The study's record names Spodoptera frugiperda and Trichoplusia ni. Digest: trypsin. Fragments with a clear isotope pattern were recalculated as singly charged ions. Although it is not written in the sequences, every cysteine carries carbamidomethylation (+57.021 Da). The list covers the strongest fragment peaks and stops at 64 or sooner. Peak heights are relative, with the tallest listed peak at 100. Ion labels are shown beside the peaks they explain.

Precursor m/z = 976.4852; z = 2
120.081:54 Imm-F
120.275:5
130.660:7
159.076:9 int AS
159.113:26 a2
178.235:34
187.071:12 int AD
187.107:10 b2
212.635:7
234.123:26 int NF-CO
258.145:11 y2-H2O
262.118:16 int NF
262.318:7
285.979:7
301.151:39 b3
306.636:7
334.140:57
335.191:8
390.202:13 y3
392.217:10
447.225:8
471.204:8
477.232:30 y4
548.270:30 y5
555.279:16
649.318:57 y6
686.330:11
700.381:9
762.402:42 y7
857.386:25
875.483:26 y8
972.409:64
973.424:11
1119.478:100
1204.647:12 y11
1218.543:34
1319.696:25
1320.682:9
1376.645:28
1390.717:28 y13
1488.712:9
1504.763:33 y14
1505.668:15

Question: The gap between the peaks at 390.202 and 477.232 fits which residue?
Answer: The match is serine (S): gap 87.030, residue mass 87.032.

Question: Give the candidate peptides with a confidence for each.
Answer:
1) SVNFNADDTLLLTASNEK - 99%

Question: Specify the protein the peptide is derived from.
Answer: Serine-threonine kinase receptor-associated protein (LOC113491920, A0A7E5V9H5, Trichoplusia ni), residues 106 to 123.